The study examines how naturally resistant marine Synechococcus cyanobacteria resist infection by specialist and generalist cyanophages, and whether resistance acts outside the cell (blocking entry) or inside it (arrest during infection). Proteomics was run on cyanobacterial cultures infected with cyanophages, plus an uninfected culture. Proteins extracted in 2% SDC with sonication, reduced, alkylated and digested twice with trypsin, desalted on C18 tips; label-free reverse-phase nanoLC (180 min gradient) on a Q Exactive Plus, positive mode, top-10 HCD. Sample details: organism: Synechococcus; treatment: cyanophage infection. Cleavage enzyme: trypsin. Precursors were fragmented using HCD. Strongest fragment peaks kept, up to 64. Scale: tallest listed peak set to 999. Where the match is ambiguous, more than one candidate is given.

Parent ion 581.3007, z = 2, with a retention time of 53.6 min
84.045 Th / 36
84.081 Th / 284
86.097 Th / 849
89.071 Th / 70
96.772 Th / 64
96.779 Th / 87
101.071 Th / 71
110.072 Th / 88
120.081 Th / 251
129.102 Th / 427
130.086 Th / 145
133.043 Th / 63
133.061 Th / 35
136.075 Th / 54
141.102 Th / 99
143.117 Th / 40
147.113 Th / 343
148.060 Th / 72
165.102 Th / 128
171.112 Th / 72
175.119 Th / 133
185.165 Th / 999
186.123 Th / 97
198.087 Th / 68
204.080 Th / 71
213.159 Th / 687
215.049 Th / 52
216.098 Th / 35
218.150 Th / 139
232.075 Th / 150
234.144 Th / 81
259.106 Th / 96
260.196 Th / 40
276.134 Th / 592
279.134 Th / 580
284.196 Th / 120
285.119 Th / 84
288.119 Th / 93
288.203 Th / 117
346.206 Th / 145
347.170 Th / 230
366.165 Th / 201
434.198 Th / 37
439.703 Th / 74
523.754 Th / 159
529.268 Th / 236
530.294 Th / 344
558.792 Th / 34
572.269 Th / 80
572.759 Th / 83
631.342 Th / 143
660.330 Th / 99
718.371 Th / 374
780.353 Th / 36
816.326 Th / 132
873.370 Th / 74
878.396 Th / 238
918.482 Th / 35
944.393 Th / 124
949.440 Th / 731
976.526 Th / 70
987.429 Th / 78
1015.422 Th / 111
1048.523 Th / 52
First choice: IVAC[+57.0215]STPTNAK (very high, 99%)
PTMs: carbamidomethylation on C4
Monoisotopic mass: 1160.5860 Da
Cleavages seen: 7 of 10
Fragment annotation: 185.165 is a2, 86.097 is immonium L/I, 949.440 is y9, 213.159 is b2, 129.102 is y1-H2O, 718.371 is y7, 530.294 is y5, 147.113 is y1, 84.081 is immonium K-NH3, 878.396 is y8, 232.075 is internal AC[+57.0215], 130.086 is y1-NH3, 631.342 is y6, 218.150 is y2, 284.196 is b3, 439.703 is y8(2+), 171.112 is internal VA, 204.080 is internal AC[+57.0215]-CO, 198.087 is internal TN-H2O, 133.043 is immonium C(cam), 143.117 is internal VA-CO, 216.098 is internal TN